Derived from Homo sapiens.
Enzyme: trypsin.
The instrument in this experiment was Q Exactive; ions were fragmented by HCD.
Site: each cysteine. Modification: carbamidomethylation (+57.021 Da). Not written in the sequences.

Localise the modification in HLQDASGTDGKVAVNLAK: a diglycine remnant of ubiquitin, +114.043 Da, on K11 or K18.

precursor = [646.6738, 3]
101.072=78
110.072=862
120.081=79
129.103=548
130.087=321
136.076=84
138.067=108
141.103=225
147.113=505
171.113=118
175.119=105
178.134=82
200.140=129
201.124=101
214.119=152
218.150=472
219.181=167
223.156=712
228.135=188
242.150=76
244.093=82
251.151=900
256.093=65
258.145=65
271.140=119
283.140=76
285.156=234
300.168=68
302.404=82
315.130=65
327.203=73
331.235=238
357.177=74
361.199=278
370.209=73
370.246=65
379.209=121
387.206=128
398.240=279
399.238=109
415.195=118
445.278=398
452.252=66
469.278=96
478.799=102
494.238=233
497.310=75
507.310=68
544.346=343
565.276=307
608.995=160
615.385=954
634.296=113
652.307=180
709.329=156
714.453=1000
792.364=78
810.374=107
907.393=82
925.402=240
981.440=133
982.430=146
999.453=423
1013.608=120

So it is K11: HLQDASGTDGK[GG]VAVNLAK. On the basis of y1 at 147.113, y6 at 615.385 and y7 at 714.453, the site that fits is K11, not K18.

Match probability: 0.99
Ion assignments: imm. Q (101.072); imm. H (110.072); y1-H2O (129.103); y1-NH3 (130.087); y1 (147.113); internal-VA (171.113); y2-H2O (200.140); y2-NH3 (201.124); internal-VN (214.119); y2 (218.150); a2 (223.156); internal-NL (228.135); internal-LQ (242.150); internal-QD (244.093); b2 (251.151); b5++ (283.140); internal-AVN (285.156); internal-GK[GG] (300.168); internal-QDA (315.130); internal-VNL (327.203); y3 (331.235); internal-LQD (357.177); b3-H2O (361.199); b3 (379.209); internal-AVNL (398.240); internal-GK[GG]V (399.238); internal-DGK[GG] (415.195); y4 (445.278); y8++ (478.799); b4 (494.238); y9++ (507.310); y5 (544.346); b5 (565.276); y6 (615.385); b6-H2O (634.296); b6 (652.307); b7 (709.329); y7 (714.453); b8-H2O (792.364); b8 (810.374); b9-H2O (907.393); b9 (925.402); b10 (982.430); y9 (1013.608)